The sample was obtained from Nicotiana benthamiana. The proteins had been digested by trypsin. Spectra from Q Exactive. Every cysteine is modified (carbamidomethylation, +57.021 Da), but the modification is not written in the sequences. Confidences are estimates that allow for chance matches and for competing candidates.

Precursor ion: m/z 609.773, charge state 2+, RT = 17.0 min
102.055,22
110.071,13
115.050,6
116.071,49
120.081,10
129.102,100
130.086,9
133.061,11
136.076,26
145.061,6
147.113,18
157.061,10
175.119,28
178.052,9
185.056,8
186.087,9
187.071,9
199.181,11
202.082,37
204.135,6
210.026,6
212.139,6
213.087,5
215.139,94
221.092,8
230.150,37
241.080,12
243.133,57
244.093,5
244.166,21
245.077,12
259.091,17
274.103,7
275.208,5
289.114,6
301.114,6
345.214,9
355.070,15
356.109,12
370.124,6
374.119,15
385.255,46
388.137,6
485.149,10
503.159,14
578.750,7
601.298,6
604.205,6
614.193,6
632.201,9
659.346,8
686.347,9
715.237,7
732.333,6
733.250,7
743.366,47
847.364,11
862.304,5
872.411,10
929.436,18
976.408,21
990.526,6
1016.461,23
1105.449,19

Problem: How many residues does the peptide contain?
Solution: 10 residues long.

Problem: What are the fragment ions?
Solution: y1 +P (116.071); y2 +K (244.166); y3 +T (345.214); y6 +EEE (732.333); y7 +D (847.364); y8 +E (976.408); y9 +E (1105.449); b2 +IE (243.133); a2 (215.139); internal EED-H2O (356.109); internal EEE-H2O (370.124); internal EED (374.119); internal EEE (388.137); internal EEDE (503.159); Imm-E (102.055)

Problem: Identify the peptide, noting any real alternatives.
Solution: IEEDEEETKP (0.98)
Likely also present: SNSGEGGEDPIR/2 at m/z 609.27, with y1 (175.119); b2 (202.082); b3 (289.114); y3 (385.255); y6 (686.347); y7 (743.366); y8 (872.411); y9 (929.436); y10 (1016.461)